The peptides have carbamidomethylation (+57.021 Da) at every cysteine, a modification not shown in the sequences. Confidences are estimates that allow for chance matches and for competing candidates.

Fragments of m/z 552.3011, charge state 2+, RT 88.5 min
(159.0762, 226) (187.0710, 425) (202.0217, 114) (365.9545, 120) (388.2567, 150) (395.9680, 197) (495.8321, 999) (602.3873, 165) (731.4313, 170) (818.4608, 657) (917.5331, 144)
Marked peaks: y_4 388.2567 | y_6 +TI 602.3873 | y_7 +E 731.4313 | y_8 +S 818.4608 | y_9 +V 917.5331 | b_2 +GE 187.0710 | a_2 159.0762
Peptide matches: {"GEVSETIAGLK": "99%"}
Formula: C47H82N12O18
Calculated mass: 1102.5870 Da
Error: +0.6 ppm
Matched intensity: 58%
Bonds covered: 5 of 10
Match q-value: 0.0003
Measured neutral mass: 1102.588 Da

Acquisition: Proteins were digested with trypsin. The data come from Q Exactive.